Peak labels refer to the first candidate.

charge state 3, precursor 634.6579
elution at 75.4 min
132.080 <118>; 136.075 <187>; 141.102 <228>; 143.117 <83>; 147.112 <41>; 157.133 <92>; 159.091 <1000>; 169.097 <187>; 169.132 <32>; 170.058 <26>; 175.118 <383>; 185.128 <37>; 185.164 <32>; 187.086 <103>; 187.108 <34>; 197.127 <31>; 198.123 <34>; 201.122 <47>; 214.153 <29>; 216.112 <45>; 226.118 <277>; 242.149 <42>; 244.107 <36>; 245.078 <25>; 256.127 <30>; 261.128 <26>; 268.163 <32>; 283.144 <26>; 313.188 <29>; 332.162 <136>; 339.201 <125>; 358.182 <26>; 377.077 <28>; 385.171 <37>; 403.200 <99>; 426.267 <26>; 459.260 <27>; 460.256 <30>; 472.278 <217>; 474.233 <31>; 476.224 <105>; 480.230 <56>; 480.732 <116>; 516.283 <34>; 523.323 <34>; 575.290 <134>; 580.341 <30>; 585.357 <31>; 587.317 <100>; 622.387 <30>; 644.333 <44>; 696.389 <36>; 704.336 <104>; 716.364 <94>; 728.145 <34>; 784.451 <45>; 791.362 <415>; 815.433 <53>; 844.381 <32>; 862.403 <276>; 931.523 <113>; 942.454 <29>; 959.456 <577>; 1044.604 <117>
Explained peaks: 159.09: immonium W, 959.46: y8, 791.36: y6, 175.12: y1, 862.40: y7, 141.10: PA-CO internal, 169.10: PA internal, 332.16: b3, 575.29: y4, 476.22: y3, 704.34: y5, 587.32: b6, 403.20: AM[+15.9949]LA internal, 157.13: a2, 480.23: y8(2+), 216.11: GW-CO internal, 242.15: ALG internal, 385.17: PASE internal, 185.13: b2, 244.11: GW internal, 523.32: b6-CH4SO, 516.28: b5, 268.16: b3-CH4SO, 256.13: PAS internal, 313.19: AALG internal, 261.13: M[+15.9949]L internal
Best hit: LAM[+15.9949]LAALGWPASEVWDR (almost certain, 99%)
Formula: C87H132N22O24S | Theoretical neutral mass: 1900.9506 Da | Precursor error: +0.7 ppm | Protein match: Protein fucoxanthin chlorophyll a/c protein (Lhcr10, B7GCV9) | Location: 93-109

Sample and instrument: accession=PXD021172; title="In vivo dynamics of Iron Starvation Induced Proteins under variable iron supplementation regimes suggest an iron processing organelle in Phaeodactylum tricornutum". The sample was obtained from Phaeodactylum tricornutum. Conditions of this sample: material: cells. Digestion: trypsin. The experiment used Q Exactive Plus as its mass spectrometer.